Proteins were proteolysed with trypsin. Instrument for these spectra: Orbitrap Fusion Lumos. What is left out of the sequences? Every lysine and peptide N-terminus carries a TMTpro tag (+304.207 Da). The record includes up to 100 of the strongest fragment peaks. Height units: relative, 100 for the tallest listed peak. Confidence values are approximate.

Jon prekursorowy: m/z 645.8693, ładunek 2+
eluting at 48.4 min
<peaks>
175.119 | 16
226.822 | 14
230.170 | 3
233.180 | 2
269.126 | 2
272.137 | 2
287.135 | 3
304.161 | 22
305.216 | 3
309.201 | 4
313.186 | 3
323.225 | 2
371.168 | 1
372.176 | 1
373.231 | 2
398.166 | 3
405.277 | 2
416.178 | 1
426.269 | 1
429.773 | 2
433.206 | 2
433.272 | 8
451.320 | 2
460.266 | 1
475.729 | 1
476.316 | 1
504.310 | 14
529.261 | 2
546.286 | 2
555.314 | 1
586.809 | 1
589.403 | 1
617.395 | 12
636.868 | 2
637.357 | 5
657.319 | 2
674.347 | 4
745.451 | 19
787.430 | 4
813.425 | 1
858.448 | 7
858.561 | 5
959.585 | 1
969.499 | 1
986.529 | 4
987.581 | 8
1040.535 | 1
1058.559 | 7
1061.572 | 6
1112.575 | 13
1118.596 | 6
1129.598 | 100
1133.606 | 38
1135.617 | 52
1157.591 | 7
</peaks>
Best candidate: QALQLEER (high)
PTMs: only the fixed ones | Formula: C49[13C]7H96N14[15N]2O18 | Calculated monoisotopic mass: 1289.7264 Da | Precursor mass error: -1.8 ppm | Intensity explained: 32% | Cleavages seen: 7 of 7
What each peak is: 175.12 [y1], 287.14 [y2-NH3], 304.16 [y2], 305.22 [whole tag], 313.19 [ALQ internal], 372.18 [LEE internal], 405.28 [a1], 416.18 [y3-NH3], 426.27 [ALQL internal], 433.21 [y3], 433.27 [b1], 476.32 [a2], 504.31 [b2], 529.26 [y4-NH3], 546.29 [y4], 589.40 [a3], 617.40 [b3], 636.87 [precursor-H2O^2], 637.36 [precursor-NH3^2], 657.32 [y5-NH3], 674.35 [y5], 745.45 [b4], 787.43 [y6], 959.59 [a6], 987.58 [b6]